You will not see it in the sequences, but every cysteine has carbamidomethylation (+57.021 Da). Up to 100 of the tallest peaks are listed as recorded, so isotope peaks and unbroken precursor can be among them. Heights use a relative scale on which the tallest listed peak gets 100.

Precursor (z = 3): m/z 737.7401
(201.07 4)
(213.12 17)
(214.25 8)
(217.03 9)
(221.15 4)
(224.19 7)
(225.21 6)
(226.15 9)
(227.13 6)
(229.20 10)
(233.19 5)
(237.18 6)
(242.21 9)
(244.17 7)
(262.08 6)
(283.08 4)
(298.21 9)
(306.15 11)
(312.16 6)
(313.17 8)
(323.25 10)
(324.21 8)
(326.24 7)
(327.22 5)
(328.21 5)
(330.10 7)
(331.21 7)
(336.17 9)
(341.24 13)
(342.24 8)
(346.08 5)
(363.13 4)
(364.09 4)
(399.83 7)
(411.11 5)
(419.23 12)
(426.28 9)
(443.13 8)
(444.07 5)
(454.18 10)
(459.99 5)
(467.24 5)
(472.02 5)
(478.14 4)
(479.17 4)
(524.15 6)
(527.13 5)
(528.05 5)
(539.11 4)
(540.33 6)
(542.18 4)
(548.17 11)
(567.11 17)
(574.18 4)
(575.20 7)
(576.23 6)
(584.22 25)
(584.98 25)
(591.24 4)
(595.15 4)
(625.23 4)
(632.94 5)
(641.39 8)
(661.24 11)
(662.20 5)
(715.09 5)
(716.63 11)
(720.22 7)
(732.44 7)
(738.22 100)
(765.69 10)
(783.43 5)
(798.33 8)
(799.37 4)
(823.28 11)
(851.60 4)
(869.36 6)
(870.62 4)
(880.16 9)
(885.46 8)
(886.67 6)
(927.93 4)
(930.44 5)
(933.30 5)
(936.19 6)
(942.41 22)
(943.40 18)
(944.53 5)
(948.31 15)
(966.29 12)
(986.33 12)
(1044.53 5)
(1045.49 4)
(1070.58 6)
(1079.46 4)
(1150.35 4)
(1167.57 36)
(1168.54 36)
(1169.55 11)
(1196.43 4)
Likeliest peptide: KIVILDTFNPQGSHLEIMR (0.99)
Modified residues: none
Calculated monoisotopic mass: 2210.1882 Da
Cleavages seen: 15 of 18
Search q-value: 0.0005
Protein match: Uncharacterized protein YxbB (yxbB, P46326)
Taxon: Bacillus subtilis
Measured neutral mass: 2210.198 Da
Order not fixed by the main ion series: K1-I2, D6-T7, M18-R19
Ion assignments: y2 = 306.15; y3 = 419.23; y4 = 548.17; y5 = 661.24; y6 = 798.33; y7 = 885.46; y8 = 942.41; y9 = 1070.58; y10 = 1167.57; y10^2+ = 584.22; y11^2+ = 641.39; y12^2+ = 715.09; y14^2+ = 823.28; y16^2+ = 936.19; b2 = 242.21; b3 = 341.24; b4 = 454.18; b5 = 567.11; b7 = 783.43; b8 = 930.44; b9 = 1044.53; a3 = 313.17; y5 M+1 = 662.20; y6 M+1 = 799.37; b9 M+1 = 1045.49

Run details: This one is from Bacillus subtilis subsp. subtilis NCIB 3610 = ATCC 6051 = DSM 10. Conditions of this sample: strain: NCIB 3610; material: pellicle biofilm cells; time: 32 h. Digest: trypsin. Fragmentation used: HCD. MS2 resolution: low (0.5 m/z tolerance).